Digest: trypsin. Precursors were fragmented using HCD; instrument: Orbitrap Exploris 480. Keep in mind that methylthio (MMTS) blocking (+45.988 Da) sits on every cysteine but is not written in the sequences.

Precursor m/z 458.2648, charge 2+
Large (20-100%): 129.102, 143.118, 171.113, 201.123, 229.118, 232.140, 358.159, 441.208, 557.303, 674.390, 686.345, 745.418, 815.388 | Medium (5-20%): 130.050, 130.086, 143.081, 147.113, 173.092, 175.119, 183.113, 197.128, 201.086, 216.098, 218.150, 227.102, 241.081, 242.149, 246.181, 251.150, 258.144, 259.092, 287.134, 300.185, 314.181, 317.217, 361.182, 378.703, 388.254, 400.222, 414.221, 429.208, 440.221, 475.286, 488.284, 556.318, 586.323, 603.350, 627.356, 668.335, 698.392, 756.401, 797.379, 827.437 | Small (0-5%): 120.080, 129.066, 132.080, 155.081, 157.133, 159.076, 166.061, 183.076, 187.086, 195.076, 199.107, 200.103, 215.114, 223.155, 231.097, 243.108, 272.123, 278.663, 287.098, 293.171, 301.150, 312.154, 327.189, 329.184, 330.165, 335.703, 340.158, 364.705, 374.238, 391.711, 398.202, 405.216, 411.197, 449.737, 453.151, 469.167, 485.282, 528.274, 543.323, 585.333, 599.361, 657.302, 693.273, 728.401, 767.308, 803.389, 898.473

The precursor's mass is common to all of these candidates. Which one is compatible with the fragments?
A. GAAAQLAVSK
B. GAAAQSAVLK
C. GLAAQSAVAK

(C)

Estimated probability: 0.99
Peak annotations:
| m/z | ion |
|---|---|
| 129.102 | y1-H2O |
| 130.086 | y1-NH3 |
| 143.118 | a2 |
| 147.113 | y1 |
| 171.113 | b2 |
| 201.123 | y2-NH3 |
| 218.150 | y2 |
| 242.149 | b3 |
| 258.144 | int(SAV) |
| 287.134 | int(AQS) |
| 293.171 | y6-H2O++ |
| 317.217 | y3 |
| 329.184 | y7-NH3++ |
| 388.254 | y4 |
| 475.286 | y5 |
| 528.274 | b6 |
| 585.333 | y6-H2O |
| 586.323 | y6-NH3 |
| 603.350 | y6 |
| 745.418 | y8 |